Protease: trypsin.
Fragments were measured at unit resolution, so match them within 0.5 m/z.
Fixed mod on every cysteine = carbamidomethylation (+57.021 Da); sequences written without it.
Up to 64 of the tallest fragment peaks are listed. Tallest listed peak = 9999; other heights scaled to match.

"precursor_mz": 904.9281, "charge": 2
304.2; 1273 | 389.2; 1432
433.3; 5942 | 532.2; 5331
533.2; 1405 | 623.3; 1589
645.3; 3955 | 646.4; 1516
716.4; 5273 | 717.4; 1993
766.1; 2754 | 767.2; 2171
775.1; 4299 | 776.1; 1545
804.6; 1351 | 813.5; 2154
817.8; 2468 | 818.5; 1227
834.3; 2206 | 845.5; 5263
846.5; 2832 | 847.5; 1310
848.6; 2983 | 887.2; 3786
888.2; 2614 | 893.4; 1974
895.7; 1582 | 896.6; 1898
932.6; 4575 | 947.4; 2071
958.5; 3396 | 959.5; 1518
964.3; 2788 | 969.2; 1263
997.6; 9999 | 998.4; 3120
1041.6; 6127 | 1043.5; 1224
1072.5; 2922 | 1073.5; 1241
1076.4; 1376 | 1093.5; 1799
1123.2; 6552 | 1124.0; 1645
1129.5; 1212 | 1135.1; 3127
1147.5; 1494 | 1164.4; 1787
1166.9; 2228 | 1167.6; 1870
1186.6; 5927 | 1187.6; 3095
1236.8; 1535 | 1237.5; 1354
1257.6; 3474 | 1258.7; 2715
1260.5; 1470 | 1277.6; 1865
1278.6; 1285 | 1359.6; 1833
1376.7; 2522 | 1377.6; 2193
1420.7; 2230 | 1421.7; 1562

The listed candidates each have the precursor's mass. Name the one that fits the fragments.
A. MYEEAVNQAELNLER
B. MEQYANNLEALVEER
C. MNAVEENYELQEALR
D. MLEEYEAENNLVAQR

Option B: MEQYANNLEALVEER.

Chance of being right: 0.99
Ions assigned: 304.2 y2; 389.2 b3; 433.3 y3; 532.2 y4; 533.2 y4 isotope; 623.3 b5; 645.3 y5; 646.4 y5 isotope; 716.4 y6; 717.4 y6 isotope; 775.1 y13(2+); 834.3 b7-NH3; 845.5 y7; 846.5 y7 isotope; 947.4 b8-NH3; 958.5 y8; 959.5 y8 isotope; 964.3 b8; 1072.5 y9; 1073.5 y9 isotope; 1076.4 b9-NH3; 1093.5 b9; 1147.5 b10-NH3; 1164.4 b10; 1186.6 y10; 1187.6 y10 isotope; 1257.6 y11; 1258.7 y11 isotope; 1260.5 b11-NH3; 1277.6 b11; 1278.6 b11 isotope; 1359.6 b12-NH3; 1376.7 b12; 1377.6 b12 isotope; 1420.7 y12; 1421.7 y12 isotope